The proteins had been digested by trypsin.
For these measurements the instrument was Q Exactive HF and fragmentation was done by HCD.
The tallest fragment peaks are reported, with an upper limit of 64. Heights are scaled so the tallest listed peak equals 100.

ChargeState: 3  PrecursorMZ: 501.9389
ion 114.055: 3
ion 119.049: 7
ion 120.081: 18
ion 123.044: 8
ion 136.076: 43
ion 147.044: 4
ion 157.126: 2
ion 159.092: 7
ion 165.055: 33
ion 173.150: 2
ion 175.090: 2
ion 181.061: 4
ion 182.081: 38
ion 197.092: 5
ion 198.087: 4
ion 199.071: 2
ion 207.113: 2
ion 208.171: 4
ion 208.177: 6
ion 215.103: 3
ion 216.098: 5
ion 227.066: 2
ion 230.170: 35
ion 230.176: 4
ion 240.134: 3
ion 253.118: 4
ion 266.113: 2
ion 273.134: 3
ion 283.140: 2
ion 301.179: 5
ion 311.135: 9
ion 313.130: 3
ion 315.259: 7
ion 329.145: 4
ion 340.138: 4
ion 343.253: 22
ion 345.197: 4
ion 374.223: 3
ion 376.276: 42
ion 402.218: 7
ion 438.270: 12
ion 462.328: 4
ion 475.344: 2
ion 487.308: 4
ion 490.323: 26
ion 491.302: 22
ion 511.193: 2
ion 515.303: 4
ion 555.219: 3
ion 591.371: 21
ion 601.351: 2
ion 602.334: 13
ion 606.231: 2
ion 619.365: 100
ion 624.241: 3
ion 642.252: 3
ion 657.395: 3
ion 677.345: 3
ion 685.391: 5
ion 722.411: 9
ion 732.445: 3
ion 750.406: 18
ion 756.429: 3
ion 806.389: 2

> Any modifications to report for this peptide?
Yes, this peptide has acetylation on the N-terminus and a TMT 6/10/11-plex tag on K11.

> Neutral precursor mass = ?
The neutral mass is 1502.795 Da, from (m/z − 1.00728) × 3.

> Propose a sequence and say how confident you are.
(+42.01)-ATNWGSLLQDK(+229.16)
Conf.: near certain

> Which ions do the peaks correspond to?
[(376.276, "y1+"), (491.302, "y2+"), (619.365, "y3+"), (732.445, "y4+"), (114.055, "b1+"), (215.103, "b2+"), (329.145, "b3+"), (601.351, "y3-H2O+"), (602.334, "y3-NH3+"), (301.179, "y3-H2O++"), (197.092, "b2-H2O+"), (311.135, "b3-H2O+"), (555.219, "b5-NH3+"), (642.252, "b6-NH3+"), (159.092, "Imm-W"), (230.170, "cleaved tag")]